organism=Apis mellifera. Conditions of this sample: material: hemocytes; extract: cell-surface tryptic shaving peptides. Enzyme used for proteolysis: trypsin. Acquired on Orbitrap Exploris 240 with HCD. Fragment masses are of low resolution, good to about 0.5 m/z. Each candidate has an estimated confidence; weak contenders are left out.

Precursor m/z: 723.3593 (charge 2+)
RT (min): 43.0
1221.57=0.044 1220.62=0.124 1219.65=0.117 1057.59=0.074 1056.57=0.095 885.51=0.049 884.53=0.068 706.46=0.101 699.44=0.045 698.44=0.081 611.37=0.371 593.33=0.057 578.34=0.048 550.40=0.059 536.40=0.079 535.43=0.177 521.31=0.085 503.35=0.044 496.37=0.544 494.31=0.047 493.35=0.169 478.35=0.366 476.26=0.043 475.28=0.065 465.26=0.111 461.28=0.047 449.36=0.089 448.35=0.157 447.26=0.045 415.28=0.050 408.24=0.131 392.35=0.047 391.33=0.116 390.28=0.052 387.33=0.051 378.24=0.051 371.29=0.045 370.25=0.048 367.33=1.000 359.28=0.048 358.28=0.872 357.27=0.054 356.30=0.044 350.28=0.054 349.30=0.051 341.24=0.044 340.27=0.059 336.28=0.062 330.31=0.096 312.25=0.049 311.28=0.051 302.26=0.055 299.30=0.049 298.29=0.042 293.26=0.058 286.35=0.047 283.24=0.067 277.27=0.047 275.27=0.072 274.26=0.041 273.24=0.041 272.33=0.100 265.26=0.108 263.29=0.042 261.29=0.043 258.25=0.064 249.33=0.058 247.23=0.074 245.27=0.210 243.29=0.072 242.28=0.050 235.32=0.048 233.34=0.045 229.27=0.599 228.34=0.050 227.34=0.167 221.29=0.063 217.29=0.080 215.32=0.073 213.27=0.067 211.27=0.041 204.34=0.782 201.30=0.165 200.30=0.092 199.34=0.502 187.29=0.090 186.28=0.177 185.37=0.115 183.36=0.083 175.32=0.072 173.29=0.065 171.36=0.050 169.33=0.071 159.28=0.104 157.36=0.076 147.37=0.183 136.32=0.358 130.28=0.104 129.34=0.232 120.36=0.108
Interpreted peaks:
120.36	imm F
136.32	imm Y
147.37	y1
159.28	imm W
199.34	a2
227.34	b2
277.27	y2-NH3
390.28	b3
391.33	y3
448.35	y4
535.43	y5
536.40	y5 isotope
698.44	y6
699.44	y6 isotope
884.53	y7
885.51	y7 isotope
1056.57	y9
1057.59	y9 isotope
1219.65	y10
Possible identities:
- LIYGDWYSGPFK (0.99)
Mods: none
Calculated monoisotopic mass: 1444.7027 Da
Precursor mass error: +0.9 ppm
Explained intensity: 21%
Backbone bonds with an ion: 8 of 11
From protein: Cleft lip and palate transmembrane protein 1 homolog (LOC727027, A0A7M7G0C7)
Protein positions: 158-169
Organism: Apis mellifera
Observed mass: 1444.704 Da
Cleavage: one end was not made by the enzyme